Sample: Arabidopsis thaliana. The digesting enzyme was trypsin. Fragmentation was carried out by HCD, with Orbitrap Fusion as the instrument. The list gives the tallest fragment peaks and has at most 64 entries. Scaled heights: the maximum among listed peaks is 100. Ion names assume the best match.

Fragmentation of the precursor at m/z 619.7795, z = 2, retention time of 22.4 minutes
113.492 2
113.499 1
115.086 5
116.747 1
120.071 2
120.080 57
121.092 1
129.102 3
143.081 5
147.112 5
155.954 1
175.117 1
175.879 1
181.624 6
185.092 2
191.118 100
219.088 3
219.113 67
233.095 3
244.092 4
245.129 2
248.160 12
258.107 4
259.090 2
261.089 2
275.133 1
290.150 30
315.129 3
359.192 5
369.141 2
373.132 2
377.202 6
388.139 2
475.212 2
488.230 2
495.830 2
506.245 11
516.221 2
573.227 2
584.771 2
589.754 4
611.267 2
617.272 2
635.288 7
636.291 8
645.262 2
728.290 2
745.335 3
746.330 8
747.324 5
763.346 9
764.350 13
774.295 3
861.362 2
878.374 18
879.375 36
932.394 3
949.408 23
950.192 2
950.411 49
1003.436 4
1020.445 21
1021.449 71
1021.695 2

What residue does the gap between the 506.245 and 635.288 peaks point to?
With a residue mass of 129.043, glutamate (E) matches the gap of 129.043.

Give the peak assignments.
- 147.112: y1+ +K
- 248.160: y2+ +T
- 377.202: y3+ +E
- 506.245: y4+ +E
- 635.288: y5+ +E
- 763.346: y6+ +Q
- 878.374: y7+ +D
- 949.408: y8+ +A
- 475.212: y8++
- 1020.445: y9+ +A
- 219.113: b2+ +AF
- 290.150: b3+ +A
- 129.102: y1-H2O+
- 359.192: y3-H2O+
- 488.230: y4-H2O+
- 617.272: y5-H2O+
- 745.335: y6-H2O+
- 191.118: a2+
- 611.267: precursor-NH3++
- 115.086: AA-CO internal
- 143.081: AA internal
- 244.092: DQ internal
- 258.107: QE internal
- 259.090: EE internal
- 315.129: ADQ internal
- 373.132: DQE internal
- 120.080: imm. F

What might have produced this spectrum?
AFAADQEEETK - very strong, 99%